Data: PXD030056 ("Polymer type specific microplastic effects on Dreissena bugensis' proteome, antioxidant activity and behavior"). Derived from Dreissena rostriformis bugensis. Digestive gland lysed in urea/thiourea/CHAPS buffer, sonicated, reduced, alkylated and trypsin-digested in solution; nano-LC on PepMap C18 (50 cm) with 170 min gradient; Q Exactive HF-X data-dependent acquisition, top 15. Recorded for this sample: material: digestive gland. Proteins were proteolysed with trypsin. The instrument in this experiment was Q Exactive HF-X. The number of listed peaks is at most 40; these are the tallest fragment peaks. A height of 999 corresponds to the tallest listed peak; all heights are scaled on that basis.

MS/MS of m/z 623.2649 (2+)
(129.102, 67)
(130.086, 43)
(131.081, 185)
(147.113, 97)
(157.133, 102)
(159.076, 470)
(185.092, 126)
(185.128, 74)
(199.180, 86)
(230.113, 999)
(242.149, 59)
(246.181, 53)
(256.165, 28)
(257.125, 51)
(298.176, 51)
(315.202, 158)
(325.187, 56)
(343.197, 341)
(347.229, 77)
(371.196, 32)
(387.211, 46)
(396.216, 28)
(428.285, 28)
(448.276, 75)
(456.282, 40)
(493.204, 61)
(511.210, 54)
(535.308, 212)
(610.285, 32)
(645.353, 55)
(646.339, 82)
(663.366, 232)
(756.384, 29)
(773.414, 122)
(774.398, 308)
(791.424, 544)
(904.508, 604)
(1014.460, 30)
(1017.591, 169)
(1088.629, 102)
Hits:
1) AC(cam)SATC(cam)DVFSK (60%)
2) none of these (40%)
Peak labels: 129.102 (y1-H2O), 130.086 (y1-NH3), 147.113 (y1), 1014.460 (y9)